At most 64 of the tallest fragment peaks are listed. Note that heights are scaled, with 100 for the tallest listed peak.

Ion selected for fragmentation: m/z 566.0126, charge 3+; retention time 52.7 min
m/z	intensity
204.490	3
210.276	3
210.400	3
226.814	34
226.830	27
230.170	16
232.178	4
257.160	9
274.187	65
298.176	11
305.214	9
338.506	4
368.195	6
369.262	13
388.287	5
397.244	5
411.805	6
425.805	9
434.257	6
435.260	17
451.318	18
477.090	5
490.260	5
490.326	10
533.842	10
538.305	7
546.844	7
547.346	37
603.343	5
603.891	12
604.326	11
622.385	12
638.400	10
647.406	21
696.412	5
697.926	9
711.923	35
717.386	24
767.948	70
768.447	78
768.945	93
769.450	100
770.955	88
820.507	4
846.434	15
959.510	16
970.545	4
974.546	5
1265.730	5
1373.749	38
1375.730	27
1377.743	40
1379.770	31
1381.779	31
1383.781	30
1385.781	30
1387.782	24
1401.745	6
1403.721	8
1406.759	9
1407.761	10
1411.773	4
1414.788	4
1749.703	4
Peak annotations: y2 = 274.187, y4 = 490.260, y5 = 603.343, y6 = 717.386, y7 = 846.434, y8 = 959.510, b1++ = 369.262, b2++ = 425.805, b3++ = 490.326, b4++ = 547.346, b5++ = 603.891, b6++ = 647.406, b7++ = 711.923, y2-NH3 = 257.160, b6-H2O++ = 638.400, tag ion = 305.214
Putative IDs:
#1 [TMTpro]-K[TMTpro]IENLSEVR	0.99
Molecular formula: C62[13C]14H132N16[15N]4O22
Monoisotopic mass: 1695.0176 Da
Precursor error: -1.0 ppm
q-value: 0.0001

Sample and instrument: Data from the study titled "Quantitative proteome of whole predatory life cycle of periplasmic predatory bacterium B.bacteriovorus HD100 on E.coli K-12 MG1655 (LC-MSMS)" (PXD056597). Source organism: Bdellovibrio bacteriovorus HD100. Sample conditions: strain: HD100 and K-12 MG1655; material: cell pellet; genotype: wild type; medium: Ca/HEPES buffer. The proteins had been digested by trypsin. MS/MS acquired on Orbitrap Fusion Lumos.